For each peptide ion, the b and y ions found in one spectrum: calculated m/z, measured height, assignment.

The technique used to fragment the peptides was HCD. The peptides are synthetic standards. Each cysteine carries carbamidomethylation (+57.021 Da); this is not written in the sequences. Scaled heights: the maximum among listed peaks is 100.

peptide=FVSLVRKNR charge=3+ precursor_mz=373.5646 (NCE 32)
```text
m/z 436.775 intensiteit 100 = y7²⁺
m/z 486.309 intensiteit 42 = y8²⁺
m/z 175.119 intensiteit 7 = y1
m/z 417.257 intensiteit 5 = y3
m/z 393.259 intensiteit 4 = y6²⁺
m/z 336.717 intensiteit 2 = y5²⁺
m/z 247.144 intensiteit 2 = b2
m/z 289.162 intensiteit 1 = y2
m/z 415.766 intensiteit 1 = b7²⁺
m/z 287.183 intensiteit 1 = y4²⁺
m/z 672.426 intensiteit 1 = y5
```

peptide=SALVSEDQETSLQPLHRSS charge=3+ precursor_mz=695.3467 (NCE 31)
```text
m/z 857.406 intensiteit 100 = y15²⁺
m/z 696.379 intensiteit 96 = y6
m/z 272.160 intensiteit 66 = b3
m/z 906.940 intensiteit 41 = y16²⁺
m/z 159.076 intensiteit 23 = b2
m/z 824.437 intensiteit 18 = y7
m/z 749.368 intensiteit 17 = y13²⁺
m/z 813.890 intensiteit 15 = y14²⁺
m/z 486.242 intensiteit 15 = y4
m/z 349.183 intensiteit 14 = y3
m/z 1125.601 intensiteit 12 = y10
m/z 1024.553 intensiteit 11 = y9
m/z 691.855 intensiteit 11 = y12²⁺
m/z 963.482 intensiteit 10 = y17²⁺
m/z 371.229 intensiteit 9 = b4
m/z 937.521 intensiteit 7 = y8
m/z 1254.644 intensiteit 5 = y11
m/z 348.693 intensiteit 4 = y6²⁺
m/z 599.326 intensiteit 4 = y5
m/z 627.826 intensiteit 3 = y11²⁺
m/z 563.304 intensiteit 3 = y10²⁺
m/z 458.261 intensiteit 2 = b5
m/z 1497.729 intensiteit 1 = y13
m/z 830.389 intensiteit 1 = b8
m/z 587.304 intensiteit 1 = b6
m/z 512.780 intensiteit 1 = y9²⁺
```

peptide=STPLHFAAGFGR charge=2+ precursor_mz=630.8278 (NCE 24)
```text
m/z 536.788 intensiteit 100 = y10²⁺
m/z 431.720 intensiteit 18 = y8²⁺
m/z 725.373 intensiteit 14 = y7
m/z 578.305 intensiteit 10 = y6
m/z 862.432 intensiteit 9 = y8
m/z 536.283 intensiteit 5 = b5
m/z 1072.569 intensiteit 4 = y10
m/z 507.267 intensiteit 4 = y5
m/z 189.087 intensiteit 3 = b2
m/z 587.312 intensiteit 3 = y11²⁺
m/z 683.351 intensiteit 3 = b6
m/z 436.230 intensiteit 3 = y4
m/z 399.224 intensiteit 2 = b4
m/z 975.516 intensiteit 2 = y9
m/z 286.140 intensiteit 2 = b3
m/z 488.262 intensiteit 1 = y9²⁺
m/z 754.388 intensiteit 1 = b7
m/z 825.425 intensiteit 1 = b8
m/z 232.140 intensiteit 1 = y2
m/z 175.119 intensiteit 1 = y1
m/z 379.209 intensiteit 1 = y3
m/z 1029.515 intensiteit 1 = b10
m/z 882.447 intensiteit 1 = b9
m/z 1086.537 intensiteit 1 = b11
m/z 543.772 intensiteit 1 = b11²⁺
```

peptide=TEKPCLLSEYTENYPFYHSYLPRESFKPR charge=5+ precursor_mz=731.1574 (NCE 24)
```text
m/z 811.066 intensiteit 100 = y19³⁺
m/z 865.420 intensiteit 67 = y20³⁺
m/z 777.383 intensiteit 66 = y18³⁺
m/z 962.497 intensiteit 62 = y15²⁺
m/z 642.000 intensiteit 60 = y15³⁺
m/z 734.369 intensiteit 57 = y17³⁺
m/z 729.360 intensiteit 55 = b6
m/z 937.445 intensiteit 37 = y22³⁺
m/z 696.355 intensiteit 36 = y16³⁺
m/z 842.444 intensiteit 33 = b7
m/z 1058.519 intensiteit 25 = b9
m/z 231.098 intensiteit 25 = b2
m/z 421.726 intensiteit 23 = b7²⁺
m/z 365.184 intensiteit 21 = b6²⁺
m/z 908.434 intensiteit 21 = y21³⁺
m/z 529.763 intensiteit 19 = b9²⁺
m/z 690.375 intensiteit 15 = y11²⁺
m/z 465.242 intensiteit 14 = b8²⁺
m/z 758.905 intensiteit 13 = y12²⁺
m/z 611.295 intensiteit 11 = b10²⁺
m/z 661.818 intensiteit 11 = b11²⁺
m/z 929.476 intensiteit 11 = b8
m/z 840.436 intensiteit 9 = y13²⁺
m/z 616.276 intensiteit 7 = b5
m/z 783.361 intensiteit 7 = b13²⁺
m/z 456.245 intensiteit 7 = b4
m/z 1221.582 intensiteit 6 = b10
m/z 1044.029 intensiteit 6 = y16²⁺
m/z 359.193 intensiteit 6 = b3
m/z 506.272 intensiteit 6 = y12³⁺
m/z 1101.050 intensiteit 5 = y17²⁺
m/z 508.785 intensiteit 5 = y8²⁺
m/z 913.970 intensiteit 5 = y14²⁺
m/z 565.327 intensiteit 4 = y9²⁺
m/z 308.642 intensiteit 3 = b5²⁺
m/z 175.119 intensiteit 3 = y1
m/z 646.859 intensiteit 2 = y10²⁺
m/z 609.649 intensiteit 2 = y14³⁺
```

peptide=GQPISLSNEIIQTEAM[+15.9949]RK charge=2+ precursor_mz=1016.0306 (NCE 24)
```text
m/z 923.491 intensiteit 100 = y16²⁺
m/z 1435.721 intensiteit 11 = y12
m/z 818.422 intensiteit 10 = y14²⁺
m/z 1635.837 intensiteit 9 = y14
m/z 992.519 intensiteit 7 = y8
m/z 879.435 intensiteit 6 = y7
m/z 1348.689 intensiteit 5 = y11
m/z 396.224 intensiteit 5 = b4
m/z 521.286 intensiteit 5 = y4
m/z 283.140 intensiteit 5 = b3
m/z 1152.626 intensiteit 5 = b11
m/z 751.377 intensiteit 4 = y6
m/z 1039.542 intensiteit 4 = b10
m/z 1510.775 intensiteit 4 = b14
```

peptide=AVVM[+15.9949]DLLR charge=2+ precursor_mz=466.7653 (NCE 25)
```text
m/z 381.713 intensiteit 100 = y6²⁺
m/z 762.418 intensiteit 78 = y6
m/z 663.349 intensiteit 42 = y5
m/z 171.113 intensiteit 39 = b2
m/z 516.314 intensiteit 19 = y4
m/z 431.247 intensiteit 12 = y7²⁺
m/z 270.181 intensiteit 8 = b3
m/z 175.119 intensiteit 5 = y1
m/z 401.287 intensiteit 5 = y3
m/z 288.203 intensiteit 4 = y2
m/z 332.178 intensiteit 3 = y5²⁺
m/z 417.217 intensiteit 2 = b4
m/z 645.328 intensiteit 2 = b6
m/z 861.486 intensiteit 1 = y7
m/z 532.244 intensiteit 1 = b5
m/z 758.412 intensiteit 1 = b7
```

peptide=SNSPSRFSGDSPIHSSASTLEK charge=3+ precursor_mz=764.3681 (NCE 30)
```text
m/z 480.243 intensiteit 100 = y9²⁺
m/z 628.828 intensiteit 96 = y12²⁺
m/z 1035.449 intensiteit 95 = b10
m/z 822.420 intensiteit 89 = y8
m/z 758.368 intensiteit 70 = y15²⁺
m/z 959.479 intensiteit 66 = y9
m/z 1332.618 intensiteit 58 = b13
m/z 735.342 intensiteit 54 = b14²⁺
m/z 147.113 intensiteit 46 = y1
m/z 1122.481 intensiteit 44 = b11
m/z 1072.996 intensiteit 32 = b21²⁺
m/z 276.155 intensiteit 30 = y2
m/z 585.312 intensiteit 27 = y11²⁺
m/z 951.932 intensiteit 22 = b19²⁺
m/z 778.858 intensiteit 20 = b15²⁺
m/z 202.082 intensiteit 16 = b2
m/z 857.893 intensiteit 15 = b17²⁺
m/z 901.409 intensiteit 14 = b18²⁺
m/z 1008.474 intensiteit 12 = b20²⁺
m/z 610.271 intensiteit 10 = b12²⁺
m/z 389.239 intensiteit 10 = y3
m/z 1045.511 intensiteit 9 = y20²⁺
m/z 1072.563 intensiteit 9 = y10
m/z 686.341 intensiteit 8 = y13²⁺
m/z 561.744 intensiteit 8 = b11²⁺
m/z 1001.995 intensiteit 7 = y19²⁺
m/z 289.114 intensiteit 6 = b3
m/z 648.356 intensiteit 6 = y6
m/z 714.852 intensiteit 6 = y14²⁺
m/z 536.785 intensiteit 5 = y10²⁺
m/z 518.228 intensiteit 5 = b10²⁺
```

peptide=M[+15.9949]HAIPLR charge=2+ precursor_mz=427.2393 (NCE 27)
```text
m/z 569.377 intensiteit 100 = y5
m/z 385.256 intensiteit 52 = y3
m/z 353.722 intensiteit 35 = y6²⁺
m/z 285.102 intensiteit 34 = b2
m/z 498.340 intensiteit 34 = y4
m/z 356.139 intensiteit 24 = b3
m/z 175.119 intensiteit 14 = y1
m/z 706.436 intensiteit 12 = y6
m/z 469.223 intensiteit 12 = b4
m/z 288.203 intensiteit 1 = y2
m/z 679.360 intensiteit 1 = b6
m/z 566.276 intensiteit 1 = b5
m/z 283.641 intensiteit 1 = b5²⁺
m/z 235.115 intensiteit 1 = b4²⁺
```

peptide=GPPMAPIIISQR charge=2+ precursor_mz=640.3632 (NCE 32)
```text
m/z 826.515 intensiteit 100 = y7
m/z 1125.645 intensiteit 92 = y10
m/z 155.081 intensiteit 35 = b2
m/z 175.119 intensiteit 33 = y1
m/z 897.552 intensiteit 29 = y8
m/z 390.210 intensiteit 28 = y3
m/z 454.212 intensiteit 26 = b5
m/z 1028.592 intensiteit 17 = y9
m/z 611.852 intensiteit 15 = y11²⁺
m/z 252.134 intensiteit 14 = b3
m/z 383.175 intensiteit 4 = b4
```

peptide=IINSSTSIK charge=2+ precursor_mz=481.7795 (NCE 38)
```text
m/z 736.384 intensiteit 100 = y7
m/z 347.229 intensiteit 33 = y3
m/z 622.341 intensiteit 31 = y6
m/z 147.113 intensiteit 26 = y1
m/z 849.468 intensiteit 26 = y8
m/z 535.309 intensiteit 22 = y5
m/z 448.277 intensiteit 21 = y4
m/z 227.175 intensiteit 19 = b2
m/z 260.197 intensiteit 17 = y2
m/z 341.218 intensiteit 2 = b3
```

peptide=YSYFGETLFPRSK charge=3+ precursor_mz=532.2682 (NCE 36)
```text
m/z 487.299 intensiteit 100 = y4
m/z 634.367 intensiteit 75 = y5
m/z 1034.563 intensiteit 56 = y9
m/z 848.499 intensiteit 41 = y7
m/z 747.451 intensiteit 34 = y6
m/z 251.103 intensiteit 32 = b2
m/z 1181.631 intensiteit 18 = y10
m/z 977.541 intensiteit 10 = y8
m/z 591.319 intensiteit 9 = y10²⁺
m/z 517.785 intensiteit 8 = y9²⁺
m/z 390.246 intensiteit 5 = y3
m/z 317.687 intensiteit 4 = y5²⁺
m/z 244.153 intensiteit 3 = y4²⁺
m/z 424.753 intensiteit 3 = y7²⁺
m/z 234.145 intensiteit 2 = y2
m/z 414.166 intensiteit 2 = b3
m/z 672.851 intensiteit 2 = y11²⁺
m/z 147.113 intensiteit 2 = y1
m/z 374.229 intensiteit 1 = y6²⁺
```